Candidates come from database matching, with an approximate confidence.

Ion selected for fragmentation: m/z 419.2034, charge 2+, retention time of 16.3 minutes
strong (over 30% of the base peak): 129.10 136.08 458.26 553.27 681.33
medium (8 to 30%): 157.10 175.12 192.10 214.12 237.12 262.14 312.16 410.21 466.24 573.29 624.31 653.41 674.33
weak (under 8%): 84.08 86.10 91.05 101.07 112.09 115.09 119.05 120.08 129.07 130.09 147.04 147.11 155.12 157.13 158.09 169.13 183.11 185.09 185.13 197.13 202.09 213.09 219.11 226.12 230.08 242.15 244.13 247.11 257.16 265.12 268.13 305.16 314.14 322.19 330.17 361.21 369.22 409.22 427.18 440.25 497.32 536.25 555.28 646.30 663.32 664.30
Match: YTDPVDK - confident, 99%
Theoretical neutral mass: 836.3916 Da | Error: +0.8 ppm | Intensity explained: 51% | Bonds covered: 6 of 6 | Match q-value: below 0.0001 | Taxon: Toxoplasma gondii | Measured neutral mass: 836.392 Da
Fragment matches: 136.08 = Y immonium | 129.10 = y1-H2O | 458.26 = y4 | 262.14 = y2 | 312.16 = int(DPV) | 237.12 = a2 | 674.33 = y6 | 573.29 = y5 | 147.11 = y1 | 84.08 = K-NH3 immonium | 361.21 = y3 | 130.09 = y1-NH3 | 440.25 = y4-H2O | 247.11 = b2-H2O | 427.18 = int(DPVD) | 244.13 = y2-H2O | 314.14 = int(TDP) | 265.12 = b2 | 555.28 = y5-H2O

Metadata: The sample is from Toxoplasma gondii ME49. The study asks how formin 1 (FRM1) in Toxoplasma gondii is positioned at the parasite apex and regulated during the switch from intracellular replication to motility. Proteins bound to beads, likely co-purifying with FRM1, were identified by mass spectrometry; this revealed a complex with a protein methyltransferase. The protein sample was treated with trypsin for digestion. Spectrometer: Orbitrap Eclipse.